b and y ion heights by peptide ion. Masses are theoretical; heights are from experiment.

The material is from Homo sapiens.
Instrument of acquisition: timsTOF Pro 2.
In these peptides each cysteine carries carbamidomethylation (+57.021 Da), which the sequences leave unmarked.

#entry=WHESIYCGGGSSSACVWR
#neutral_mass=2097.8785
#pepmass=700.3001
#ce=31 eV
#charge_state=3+
       m/z      Abund        Ion
   361.198         33         y2
   453.188        100         b3
   460.267         23         y3
   540.220         49         b4
   574.235         64      b10²⁺
   620.297         47         y4
   642.266         53      y12²⁺
   653.304         40         b5
   691.334         41         y5
   778.366         54         y6
   816.367         32         b6
   865.398         46         y7
   952.431         35         y8
  1009.452         39         y9
  1033.420         34         b8
  1066.474         38        y10
  1090.441         28         b9
  1123.495         31        y11
  1283.526         17        y12
END

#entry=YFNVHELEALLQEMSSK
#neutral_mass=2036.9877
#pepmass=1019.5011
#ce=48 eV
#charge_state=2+
       m/z      Abund        Ion
   321.177         74         y3
   425.182         49         b3
   524.250         86         b4
   581.260         51         y5
   661.309         77         b5
   709.319         54         y6
   790.352        100         b6
   822.403         70         y7
   903.436         67         b7
   935.487         83         y8
  1032.479         25         b8
  1135.566         53        y10
  1248.650         60        y11
END

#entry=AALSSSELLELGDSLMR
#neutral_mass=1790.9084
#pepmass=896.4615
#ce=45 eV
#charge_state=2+
       m/z      Abund        Ion
   517.262         61         b6
   646.304        100         b7
   678.324         45         y6
   759.388         73         b8
   791.408         41         y7
   872.472         34         b9
   920.451         53         y8
  1001.515         61        b10
  1033.535         44         y9
  1146.619         33        y10
  1171.620         67        b12
  1275.661         74        y11
  1362.693         36        y12
  1449.725         39        y13
END

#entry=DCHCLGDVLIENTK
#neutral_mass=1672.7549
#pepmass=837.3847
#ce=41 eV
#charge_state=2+
       m/z      Abund        Ion
   413.124        100         b3
   491.246         77         y4
   573.154         77         b4
   604.330          6         y5
   743.260         59         b6
   858.287         55         b7
   931.509         48         y8
   957.355         42         b8
  1070.439         61         b9
  1101.615         55        y10
  1261.646         47        y11
END

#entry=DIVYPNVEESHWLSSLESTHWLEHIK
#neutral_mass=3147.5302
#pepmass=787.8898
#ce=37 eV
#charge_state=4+
       m/z      Abund        Ion
   229.118         31         b2
   260.197         53         y2
   328.187         92         b3
   397.256         79         y3
   481.764         47       y7²⁺
   532.288         59       y8²⁺
   575.804         63       y9²⁺
   639.382         78         y5
   783.899        100      y13²⁺
   801.414         17         b7
   825.462         71         y6
   933.481         67      y15²⁺
   962.521         19         y7
  1002.010         48      y16²⁺
  1150.600         22         y9
  1224.103         63      y20²⁺
  1279.643         58        y10
  1281.125         42      y21²⁺
  1479.759         18        y12
END

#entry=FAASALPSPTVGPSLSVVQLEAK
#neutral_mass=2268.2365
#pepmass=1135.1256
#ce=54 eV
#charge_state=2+
       m/z      Abund        Ion
   290.150          8         b3
   448.219         88         b5
   460.277         53         y4
   561.303         82         b6
   588.335        100         y5
   658.356         99         b7
   687.404         58         y6
   745.388         94         b8
   873.504         51         y8
  1042.557         38        b11
  1170.673         27        y11
  1227.694         10        y12
  1483.779         50        b16
END

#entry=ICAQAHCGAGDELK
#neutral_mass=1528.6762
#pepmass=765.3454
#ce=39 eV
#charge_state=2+
       m/z      Abund        Ion
   260.197         73         y2
   544.255         81         b5
   681.314        100         b6
   841.344         68         b7
   849.377         44         y8
   986.436         90         y9
  1026.424         20        b10
  1185.532         43        y11
END

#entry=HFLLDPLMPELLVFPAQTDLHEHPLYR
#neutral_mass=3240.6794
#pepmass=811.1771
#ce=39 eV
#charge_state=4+
       m/z      Abund        Ion
   362.195         35       b6²⁺
   398.219         22         b3
   451.266         28         y3
   484.257         38       b8²⁺
   511.303         13         b4
   532.784         31       b9²⁺
   532.785         35       y8²⁺
   548.319         11         y4
   626.330         32         b5
   640.823         19      y10²⁺
   653.847         37      b11²⁺
   685.378         35         y5
   704.852         11      y11²⁺
   710.389          3      b12²⁺
   723.382         23         b6
   740.371          5      y12²⁺
   788.897         32      y13²⁺
   814.421         57         y6
   836.466         51         b7
   862.431         35      y14²⁺
   911.965         33      y15²⁺
   951.480         24         y7
   967.507         43         b8
   968.507        100      y16²⁺
  1025.049         39      y17²⁺
  1064.560         19         b9
  1064.564         25         y8
  1138.097         15      y19²⁺
  1179.591         10         y9
  1193.602         13        b10
  1280.638          6        y10
  1306.686         10        b11
  1308.686          3      y22²⁺
  1408.697          6        y11
  1576.787         22        y13
END

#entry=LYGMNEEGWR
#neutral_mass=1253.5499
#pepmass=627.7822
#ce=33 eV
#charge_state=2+
       m/z      Abund        Ion
   277.155         40         b2
   334.176         34         b3
   361.198         25         y2
   418.220         30         y3
   547.262         56         y4
   676.305        100         y5
   708.302         24         b6
   790.348         99         y6
   921.388         38         y7
   978.410         92         y8
  1141.473         31         y9
END

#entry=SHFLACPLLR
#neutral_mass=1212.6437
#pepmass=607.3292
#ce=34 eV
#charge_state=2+
       m/z      Abund        Ion
   225.098         26         b2
   372.167         42         b3
   498.340         44         y4
   658.370         40         y5
   716.318         66         b6
   729.408         80         y6
   813.371        100         b7
   842.492         83         y7
   926.455         61         b8
   989.560         89         y8
END